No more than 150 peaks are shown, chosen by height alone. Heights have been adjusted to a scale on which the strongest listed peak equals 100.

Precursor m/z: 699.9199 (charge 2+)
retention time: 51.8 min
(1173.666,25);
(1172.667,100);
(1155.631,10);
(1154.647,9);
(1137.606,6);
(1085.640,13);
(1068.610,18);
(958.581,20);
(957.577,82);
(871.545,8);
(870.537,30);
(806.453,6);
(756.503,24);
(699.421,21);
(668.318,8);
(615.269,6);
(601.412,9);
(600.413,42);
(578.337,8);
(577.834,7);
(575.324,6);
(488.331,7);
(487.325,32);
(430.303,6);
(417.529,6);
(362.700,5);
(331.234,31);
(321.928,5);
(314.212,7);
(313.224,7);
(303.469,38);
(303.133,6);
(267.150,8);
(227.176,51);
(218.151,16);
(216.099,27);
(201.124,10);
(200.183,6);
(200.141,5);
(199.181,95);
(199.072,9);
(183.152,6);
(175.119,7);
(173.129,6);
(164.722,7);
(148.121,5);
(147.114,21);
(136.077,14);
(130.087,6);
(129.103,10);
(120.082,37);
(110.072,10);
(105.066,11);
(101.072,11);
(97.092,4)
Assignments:
147.114: y1
218.151: y2
331.234: y3
430.303: y4
487.325: y5
600.413: y6
756.503: y8
870.537: y9
957.577: y10
1085.640: y11
1172.667: y12
227.176: b2
314.212: b3
1068.610: b11
129.103: y1-H2O
130.087: y1-NH3
200.141: y2-H2O
201.124: y2-NH3
313.224: y3-H2O
1154.647: y12-H2O
1155.631: y12-NH3
577.834: y12-H2O^2
199.181: a2
216.099: int. SQ
303.133: int. SQS
101.072: Q immonium
200.183: a2 isotope
488.331: y5 isotope
578.337: y12-H2O^2 isotope
601.412: y6 isotope
871.545: y9 isotope
958.581: y10 isotope
1173.666: y12 isotope
Sequence: ILSQSNGVLGVLAK [very strong]
Modifications: none
Theoretical neutral mass: 1397.8242 Da
Mass error: +0.7 ppm
Intensity explained: 77%
Backbone bonds with an ion: 11 of 13
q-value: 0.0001
Precursor neutral mass: 1397.825 Da
Order not fixed by the main ion series: G7-V8

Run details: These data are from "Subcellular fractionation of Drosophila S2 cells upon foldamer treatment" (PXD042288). Sample origin: Drosophila melanogaster. Sample details: material: cultured cells; medium: Schneider's Drosophila medium; time: 48 h. Cleaved with trypsin. Fragmentation: HCD; instrument: Q Exactive HF.